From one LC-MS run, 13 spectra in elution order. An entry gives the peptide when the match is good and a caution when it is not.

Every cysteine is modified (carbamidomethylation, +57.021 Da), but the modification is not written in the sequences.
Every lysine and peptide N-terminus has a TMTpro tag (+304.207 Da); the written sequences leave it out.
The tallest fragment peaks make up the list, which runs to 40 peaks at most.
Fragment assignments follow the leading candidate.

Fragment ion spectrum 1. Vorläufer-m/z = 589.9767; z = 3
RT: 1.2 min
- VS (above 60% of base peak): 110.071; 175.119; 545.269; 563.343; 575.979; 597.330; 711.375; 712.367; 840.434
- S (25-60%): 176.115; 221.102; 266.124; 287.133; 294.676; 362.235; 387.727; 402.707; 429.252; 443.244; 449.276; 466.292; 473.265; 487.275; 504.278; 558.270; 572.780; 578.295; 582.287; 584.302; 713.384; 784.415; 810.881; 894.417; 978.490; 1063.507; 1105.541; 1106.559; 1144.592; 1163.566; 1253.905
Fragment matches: 175.119 -> y1, 504.278 -> y4, 712.367 -> y6, 840.434 -> y7, 1105.541 -> y9, 362.235 -> b1, 449.276 -> b2, 287.133 -> y2-NH3, 572.780 -> y10-H2O++, 294.676 -> b3-H2O++, 584.302 -> precursor-NH3+++, 110.071 -> imm. H
Sequence: GSR[Deamidated]GQHQAHSLER, more likely than not or GSRGQ[Deamidated]HQAHSLER, less likely or GSRGQHQ[Deamidated]AHSLER, less likely
Source protein: Myelin proteolipid protein (PLP1, P60201) | Protein positions: 125-137

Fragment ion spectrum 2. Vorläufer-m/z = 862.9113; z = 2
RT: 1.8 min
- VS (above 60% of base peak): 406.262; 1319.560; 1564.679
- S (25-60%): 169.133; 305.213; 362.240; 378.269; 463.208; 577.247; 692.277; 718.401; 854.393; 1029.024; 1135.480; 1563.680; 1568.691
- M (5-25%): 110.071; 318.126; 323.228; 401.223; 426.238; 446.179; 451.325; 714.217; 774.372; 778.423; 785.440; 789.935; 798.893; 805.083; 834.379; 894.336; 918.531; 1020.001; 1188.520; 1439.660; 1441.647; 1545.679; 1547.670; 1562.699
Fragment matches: 463.208 -> y3, 577.247 -> y4, 692.277 -> y5, 894.336 -> y7, 1135.480 -> y9, 1319.560 -> y11, 406.262 -> b1, 718.401 -> b4, 446.179 -> y3-NH3, 378.269 -> a1, 854.393 -> precursor-NH3++, 305.213 -> whole tag
Sequence: TPSQLSDN[Deamidated]NCRQ, more likely than not or TPSQLSDNN[Deamidated]CRQ, less likely
Source protein: Vacuolar protein sorting-associated protein 26B (VPS26B, Q4G0F5) | Protein positions: 325-336

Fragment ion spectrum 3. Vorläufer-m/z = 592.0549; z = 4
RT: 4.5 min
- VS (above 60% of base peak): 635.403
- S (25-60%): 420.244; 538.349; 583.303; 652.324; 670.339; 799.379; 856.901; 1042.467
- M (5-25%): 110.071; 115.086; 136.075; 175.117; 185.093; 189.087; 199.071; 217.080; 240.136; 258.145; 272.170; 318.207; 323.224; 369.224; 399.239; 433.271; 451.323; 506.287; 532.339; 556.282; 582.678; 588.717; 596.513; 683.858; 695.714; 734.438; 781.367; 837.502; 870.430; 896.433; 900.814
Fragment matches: 451.323 -> y1, 538.349 -> y2, 635.403 -> y3, 318.207 -> y3++, 837.502 -> y5, 420.244 -> b1, 583.303 -> b2, 670.339 -> b3, 799.379 -> b4, 870.430 -> b5, 1042.467 -> b7, 652.324 -> b3-H2O, 781.367 -> b4-H2O, 856.901 -> b13-NH3++, 185.093 -> internal PS, 189.087 -> internal SE-CO, 199.071 -> internal SE-H2O, 217.080 -> internal SE, 240.136 -> internal GLS-H2O, 258.145 -> internal GLS, 136.075 -> imm. Y
Sequence: DYSEADGLSERTTPSK picked at isotope +1, highly likely
Formula: C88[13C]14H164N22[15N]4O37 | Source protein: Band 4.1-like protein 1 (EPB41L1, Q9H4G0) | Protein positions: 67-82 | Order not shown by the fragments: D6-G7, L8-R11

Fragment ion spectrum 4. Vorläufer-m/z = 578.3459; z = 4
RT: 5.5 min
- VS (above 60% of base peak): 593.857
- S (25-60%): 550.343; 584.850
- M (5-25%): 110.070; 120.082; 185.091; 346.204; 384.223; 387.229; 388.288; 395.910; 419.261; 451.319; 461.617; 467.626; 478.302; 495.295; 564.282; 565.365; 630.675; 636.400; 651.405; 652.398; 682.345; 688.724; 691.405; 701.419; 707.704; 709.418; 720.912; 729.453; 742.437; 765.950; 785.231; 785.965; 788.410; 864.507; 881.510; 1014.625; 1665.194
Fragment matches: 451.319 -> y1, 565.365 -> y2, 652.398 -> y3, 709.418 -> y4, 550.343 -> b4++, 593.857 -> b5++, 691.405 -> y4-H2O, 346.204 -> y4-H2O++, 584.850 -> b5-H2O++, 742.437 -> b8-H2O++, 864.507 -> b11-NH3++, 120.082 -> imm. F
Sequence: KFTNSLTTVGSNK picked at isotope +1, almost certain
Formula: C84[13C]21H176N20[15N]6O30 | Source protein: Protein NOXP20 (FAM114A1, Q8IWE2) | Protein positions: 503-515 | Order not shown by the fragments: K1-N4, L6-V9

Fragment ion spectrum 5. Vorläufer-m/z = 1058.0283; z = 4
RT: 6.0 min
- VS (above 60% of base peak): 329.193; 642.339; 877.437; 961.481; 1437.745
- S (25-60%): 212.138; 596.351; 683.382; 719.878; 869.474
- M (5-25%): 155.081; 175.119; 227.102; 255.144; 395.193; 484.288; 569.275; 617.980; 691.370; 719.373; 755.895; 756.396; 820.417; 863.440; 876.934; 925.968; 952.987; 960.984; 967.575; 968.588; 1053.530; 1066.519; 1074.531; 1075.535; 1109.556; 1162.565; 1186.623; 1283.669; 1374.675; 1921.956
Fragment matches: 175.119 -> y1, 329.193 -> y3, 596.351 -> y6, 683.382 -> y7, 869.474 -> y9, 1186.623 -> y12, 1283.669 -> y13, 642.339 -> y13++, 1437.745 -> y15, 719.373 -> y15++, 967.575 -> b3, 484.288 -> b3++, 691.370 -> b7++, 755.895 -> b8++, 820.417 -> b9++, 877.437 -> b10++, 925.968 -> b11++, 1921.956 -> b12, 961.481 -> b12++, 1074.531 -> b14++, 155.081 -> internal PG, 227.102 -> internal PE, 395.193 -> internal PAPE, 719.878 -> y15++ 13C, 756.396 -> b8++ 13C
Sequence: DKDSPETEENPAPEPRSATEPGPPGYSVSPAVPGR picked at isotope +3, highly likely
Formula: C170[13C]14H287N45[15N]4O64 | Source protein: Hepatic and glial cell adhesion molecule (HEPACAM, Q14CZ8) | Protein positions: 315-349 | Order not shown by the fragments: D1-D3, S4-T7, P13-E14, P15-E20, P21-G22, P24-Y26, S27-V28, P30-V32, P33-G34

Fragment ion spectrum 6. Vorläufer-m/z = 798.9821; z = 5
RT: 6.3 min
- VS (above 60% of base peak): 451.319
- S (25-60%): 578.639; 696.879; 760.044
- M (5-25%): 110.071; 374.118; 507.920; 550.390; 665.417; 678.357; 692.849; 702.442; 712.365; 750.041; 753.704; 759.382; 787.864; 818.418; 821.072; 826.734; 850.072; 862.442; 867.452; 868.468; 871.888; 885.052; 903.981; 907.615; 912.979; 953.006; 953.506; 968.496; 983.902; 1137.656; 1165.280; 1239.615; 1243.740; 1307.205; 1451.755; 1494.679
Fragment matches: 451.319 -> y1, 550.390 -> y2, 665.417 -> y3, 862.442 -> b6, 692.849 -> b11++, 507.920 -> b12+++, 867.452 -> b14++, 578.639 -> b14+++, 678.357 -> b17+++, 1494.679 -> y10-H2O, 374.118 -> internal EED, 110.071 -> imm. H
Sequence: CGSGPVHISGQHLVAVEEDAESEDEEEEDVK picked at isotope +2, highly likely
Formula: C154[13C]14H264N40[15N]4O65S | Source protein: Nucleophosmin (NPM1, P06748) | Protein positions: 104-134 | Order not shown by the fragments: C1-V6, H7-Q11, L13-V14, A15-E17, E18-E28

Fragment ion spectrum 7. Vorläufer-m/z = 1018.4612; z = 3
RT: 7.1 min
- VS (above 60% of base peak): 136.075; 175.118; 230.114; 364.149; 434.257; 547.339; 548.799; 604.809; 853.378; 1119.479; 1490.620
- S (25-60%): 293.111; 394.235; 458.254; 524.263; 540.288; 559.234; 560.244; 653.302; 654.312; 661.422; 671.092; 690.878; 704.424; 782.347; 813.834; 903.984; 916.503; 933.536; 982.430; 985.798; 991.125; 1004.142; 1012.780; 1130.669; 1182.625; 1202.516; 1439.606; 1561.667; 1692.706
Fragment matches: 175.118 -> y1, 524.263 -> y3, 653.302 -> y4, 782.347 -> y5, 853.378 -> y6, 982.430 -> y7, 1119.479 -> y8, 560.244 -> y8++, 434.257 -> b1, 547.339 -> b2, 933.536 -> b5, 548.799 -> b6++, 1439.606 -> b21++, 1202.516 -> y9-CH4SO, 1490.620 -> y12-CH4SO, 1561.667 -> y13-CH4SO, 1692.706 -> y14-CH4SO, 394.235 -> b4-NH3++, 916.503 -> b5-NH3, 540.288 -> b6-NH3++, 604.809 -> b7-NH3++, 293.111 -> internal Q[Deamidated]Y, 364.149 -> internal YEA, 136.075 -> imm. Y
Sequence: EIRTQ[Deamidated]YEAMASSNM[Oxidation]HEAEEWYR picked at isotope +1, highly likely
Formula: C124[13C]7H195N33[15N]2O45S2 | Source protein: Glial fibrillary acidic protein (GFAP, P14136) | Protein positions: 237-258 | Order not shown by the fragments: R3-Q5, E7-M14, W20-Y21

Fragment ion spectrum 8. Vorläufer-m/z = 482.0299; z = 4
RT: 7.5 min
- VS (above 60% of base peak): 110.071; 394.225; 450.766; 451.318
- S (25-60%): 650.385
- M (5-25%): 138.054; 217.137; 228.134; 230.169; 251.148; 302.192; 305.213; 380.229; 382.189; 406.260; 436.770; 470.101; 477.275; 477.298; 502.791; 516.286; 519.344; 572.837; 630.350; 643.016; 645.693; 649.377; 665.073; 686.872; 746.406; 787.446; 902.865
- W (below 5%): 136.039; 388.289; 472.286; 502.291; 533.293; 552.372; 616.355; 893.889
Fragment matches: 451.318 -> y1, 406.260 -> b1, 519.344 -> b2, 650.385 -> b3, 787.446 -> b4, 394.225 -> b4++, 450.766 -> b5++, 516.286 -> b6++, 686.872 -> b9++, 649.377 -> y3-NH3, 477.275 -> precursor-H2O++++, 228.134 -> internal IN, 251.148 -> internal HL, 382.189 -> internal IMH, 110.071 -> imm. H, 305.213 -> whole tag
Sequence: TIMHLMINNTK picked at isotope +1, almost certain
Formula: C72[13C]14H148N18[15N]4O22S2 | Order not shown by the fragments: I7-N9

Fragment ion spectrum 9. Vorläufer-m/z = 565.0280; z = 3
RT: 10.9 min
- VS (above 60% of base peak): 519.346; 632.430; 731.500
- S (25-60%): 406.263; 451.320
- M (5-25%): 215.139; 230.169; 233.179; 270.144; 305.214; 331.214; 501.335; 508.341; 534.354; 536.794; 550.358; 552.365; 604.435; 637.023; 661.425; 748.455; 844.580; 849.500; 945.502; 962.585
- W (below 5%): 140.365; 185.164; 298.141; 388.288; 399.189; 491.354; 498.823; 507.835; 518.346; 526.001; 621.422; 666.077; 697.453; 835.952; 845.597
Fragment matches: 451.320 -> y1, 552.365 -> y2, 748.455 -> y4, 849.500 -> y5, 962.585 -> y6, 406.263 -> b1, 519.346 -> b2, 632.430 -> b3, 731.500 -> b4, 844.580 -> b5, 534.354 -> y2-H2O, 501.335 -> b2-H2O, 491.354 -> a2, 604.435 -> a3, 215.139 -> internal LT, 298.141 -> internal TN[Ammonia-loss]V, 399.189 -> internal TN[Ammonia-loss]VT, 305.214 -> whole tag
Sequence: TLIVLTN[Ammonia-loss]VTK, more likely than not

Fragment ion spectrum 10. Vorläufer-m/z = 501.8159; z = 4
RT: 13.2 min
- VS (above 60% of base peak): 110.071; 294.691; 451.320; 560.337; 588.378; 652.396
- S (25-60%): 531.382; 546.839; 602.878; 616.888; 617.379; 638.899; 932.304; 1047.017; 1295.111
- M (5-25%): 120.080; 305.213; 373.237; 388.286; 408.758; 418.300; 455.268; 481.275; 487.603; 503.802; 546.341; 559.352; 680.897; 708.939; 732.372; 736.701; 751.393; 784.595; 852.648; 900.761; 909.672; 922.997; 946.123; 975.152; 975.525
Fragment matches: -
Sequence: none found

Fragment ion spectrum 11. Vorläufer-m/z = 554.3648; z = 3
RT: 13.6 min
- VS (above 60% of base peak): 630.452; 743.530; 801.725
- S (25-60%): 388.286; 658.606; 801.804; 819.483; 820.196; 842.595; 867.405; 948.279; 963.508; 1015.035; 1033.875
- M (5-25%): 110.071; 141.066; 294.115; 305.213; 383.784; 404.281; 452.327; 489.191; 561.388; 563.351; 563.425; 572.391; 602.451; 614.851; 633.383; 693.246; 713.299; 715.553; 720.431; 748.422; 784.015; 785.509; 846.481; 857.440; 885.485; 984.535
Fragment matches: 633.383 -> y3, 720.431 -> y4, 819.483 -> y5, 404.281 -> b1, 630.452 -> b3, 743.530 -> b4, 842.595 -> b5, 602.451 -> a3, 305.213 -> whole tag
Sequence: VLILVVSAE[Dehydrated]K, more likely than not or VLILVVS[Dehydrated]AEK, less likely
Source protein: Diphosphomevalonate decarboxylase (MVD, P53602) | Protein positions: 197-206

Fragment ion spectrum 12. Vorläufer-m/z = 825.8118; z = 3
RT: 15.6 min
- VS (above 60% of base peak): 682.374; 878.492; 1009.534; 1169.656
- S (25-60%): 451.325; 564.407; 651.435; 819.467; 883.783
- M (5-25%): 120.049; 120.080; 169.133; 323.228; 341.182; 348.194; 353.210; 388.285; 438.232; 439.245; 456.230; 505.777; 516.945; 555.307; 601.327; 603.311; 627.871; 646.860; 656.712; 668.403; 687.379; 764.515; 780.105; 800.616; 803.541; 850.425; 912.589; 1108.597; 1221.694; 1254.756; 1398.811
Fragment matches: 451.325 -> y1, 564.407 -> y2, 651.435 -> y3, 764.515 -> y4, 682.374 -> b3, 878.492 -> b5, 1009.534 -> b6, 1108.597 -> b7, 1221.694 -> b8, 819.467 -> precursor-H2O+++, 348.194 -> internal FLS, 603.311 -> internal PSGTFL, 120.080 -> imm. F
Sequence: FTEPVMVLPSGTFLSLK picked at isotope +1, almost certain
Formula: C104[13C]14H190N20[15N]4O30S | Source protein: Syntaxin-binding protein 5-like (STXBP5L, Q9Y2K9) | Protein positions: 877-893 | Order not shown by the fragments: F1-E3, P4-V5, P9-F13

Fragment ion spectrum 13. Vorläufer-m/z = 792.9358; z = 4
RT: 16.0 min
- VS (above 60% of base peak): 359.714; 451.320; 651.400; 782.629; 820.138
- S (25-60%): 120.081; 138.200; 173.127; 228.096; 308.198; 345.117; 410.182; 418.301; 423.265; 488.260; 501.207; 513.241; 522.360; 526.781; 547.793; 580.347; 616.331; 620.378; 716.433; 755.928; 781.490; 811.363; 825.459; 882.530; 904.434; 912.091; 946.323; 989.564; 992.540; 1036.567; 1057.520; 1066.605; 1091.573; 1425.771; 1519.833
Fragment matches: 451.320 -> y1, 522.360 -> y2, 651.400 -> y3, 825.459 -> y5, 992.540 -> b7, 120.081 -> imm. F
Sequence: FLAAGNNYGQIAIFSLSSALSSEAK picked at isotope +1, about even

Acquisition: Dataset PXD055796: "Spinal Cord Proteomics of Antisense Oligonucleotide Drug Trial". The material is from Homo sapiens. Post-mortem spinal cord tissue from C9orf72 ALS patients treated with the antisense oligonucleotide BIIB078, untreated C9orf72 ALS cases and controls was profiled by global proteomics to assess target engagement and proteome changes. Samples were TMT-multiplexed in two batches, each fractionated offline by high-pH reversed-phase chromatography. Urea lysis, LysC/trypsin digestion, HLB desalting, TMT labelling with a pooled internal standard per batch, high-pH reversed-phase offline fractionation, nano C18 180-min gradient, data-dependent HCD MS/MS on Orbitrap Astral. The digest was prepared with trypsin. Instrument used: Orbitrap Astral. Fragmentation used: HCD.